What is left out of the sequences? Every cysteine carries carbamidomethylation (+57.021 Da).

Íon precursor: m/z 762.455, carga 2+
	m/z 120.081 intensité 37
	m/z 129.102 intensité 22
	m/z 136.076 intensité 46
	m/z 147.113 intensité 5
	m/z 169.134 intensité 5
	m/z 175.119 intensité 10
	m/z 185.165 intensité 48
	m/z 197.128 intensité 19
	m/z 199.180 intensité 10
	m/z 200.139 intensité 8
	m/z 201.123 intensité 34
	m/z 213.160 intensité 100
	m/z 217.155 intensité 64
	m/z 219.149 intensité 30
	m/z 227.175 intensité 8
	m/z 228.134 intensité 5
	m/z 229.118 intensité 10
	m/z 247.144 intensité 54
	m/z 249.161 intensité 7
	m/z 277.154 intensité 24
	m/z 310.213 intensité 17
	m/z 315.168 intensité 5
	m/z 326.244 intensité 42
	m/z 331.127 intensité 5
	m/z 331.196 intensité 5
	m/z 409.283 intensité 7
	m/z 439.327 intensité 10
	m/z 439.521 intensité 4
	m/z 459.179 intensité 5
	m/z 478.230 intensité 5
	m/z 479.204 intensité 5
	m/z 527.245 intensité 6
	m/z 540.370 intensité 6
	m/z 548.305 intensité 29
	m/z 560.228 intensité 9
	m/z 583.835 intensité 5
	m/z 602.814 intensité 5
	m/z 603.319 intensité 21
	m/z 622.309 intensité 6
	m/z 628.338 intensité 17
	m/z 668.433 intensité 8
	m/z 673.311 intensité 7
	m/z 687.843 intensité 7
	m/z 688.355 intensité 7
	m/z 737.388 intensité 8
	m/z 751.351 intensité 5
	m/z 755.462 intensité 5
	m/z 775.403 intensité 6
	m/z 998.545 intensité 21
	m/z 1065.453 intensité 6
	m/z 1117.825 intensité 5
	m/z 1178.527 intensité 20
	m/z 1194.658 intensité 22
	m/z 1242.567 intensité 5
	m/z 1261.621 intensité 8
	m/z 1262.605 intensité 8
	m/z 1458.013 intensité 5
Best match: IVIITQSQDPVIVV
Assignment confidence: 99%
Runners-up: -
Modifications: none
Chemical formula: C70H122N16O21
Calculated monoisotopic mass: 1522.8970 Da
Explained intensity: 39%
Residues the ladder does not order: I1-V2, Q8-D9, P10-V11
What each peak is: 185.165 -> a2, 213.160 -> b2, 217.155 -> y2, 310.213 -> int PVI, 326.244 -> b3, 409.283 -> int PVIV, 439.327 -> b4, 459.179 -> int QSQD, 540.370 -> b5, 668.433 -> b6, 755.462 -> b7, 998.545 -> b9, 1194.658 -> b11

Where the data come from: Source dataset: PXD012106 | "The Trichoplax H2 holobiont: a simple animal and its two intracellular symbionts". The sample was sourced from Trichoplax sp. H2. Experimental condition: material: whole animals. Digestion protease: trypsin. Instrument: Q Exactive, HCD.